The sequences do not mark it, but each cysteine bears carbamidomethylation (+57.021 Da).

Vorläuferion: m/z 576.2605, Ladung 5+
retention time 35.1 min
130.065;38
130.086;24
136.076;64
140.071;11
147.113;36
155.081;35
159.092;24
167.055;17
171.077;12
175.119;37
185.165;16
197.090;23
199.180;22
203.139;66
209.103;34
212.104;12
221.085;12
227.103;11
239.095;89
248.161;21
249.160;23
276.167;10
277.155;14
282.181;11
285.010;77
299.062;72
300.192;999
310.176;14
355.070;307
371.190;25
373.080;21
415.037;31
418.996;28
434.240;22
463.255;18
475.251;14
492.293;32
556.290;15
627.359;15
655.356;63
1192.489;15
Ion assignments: 130.09 y1-NH3; 136.08 imm Y; 147.11 y1; 159.09 imm W; 185.17 a2; 248.16 y2; 434.24 y3; 492.29 b5; 627.36 a6; 655.36 b6; 1192.49 y9
Sequences that fit:
* VLAHAYPPGPGMNGDAHFDDDEHWTK (60%)
Precursor neutral mass: 2876.266 Da

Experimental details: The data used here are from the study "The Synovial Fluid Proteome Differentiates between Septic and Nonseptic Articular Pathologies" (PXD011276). Sample organism: Equus caballus. Conditions of this sample: material: synovial fluid; health: osteoarthritis; extract: ProteoMiner low-abundance protein enrichment, on-bead tryptic digest. Digestion was done with trypsin. Data were collected on Q Exactive.